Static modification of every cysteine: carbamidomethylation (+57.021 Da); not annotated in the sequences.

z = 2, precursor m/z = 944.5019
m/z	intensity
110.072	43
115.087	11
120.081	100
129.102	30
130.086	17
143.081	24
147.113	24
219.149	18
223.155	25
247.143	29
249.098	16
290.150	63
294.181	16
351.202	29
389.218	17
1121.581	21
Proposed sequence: (+43.01)-VFVQHIDVLENSLGFK - about even
Identified fragments: 110.072 = imm(H); 115.087 = a1; 120.081 = imm(F); 129.102 = y1-H2O; 130.086 = y1-NH3; 143.081 = b1; 147.113 = y1; 219.149 = int. FV-CO; 247.143 = int. FV; 290.150 = b2; 294.181 = y2; 351.202 = y3; 389.218 = b3; 1121.581 = y10

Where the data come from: Source species: Rattus norvegicus. Protease for the digest: trypsin.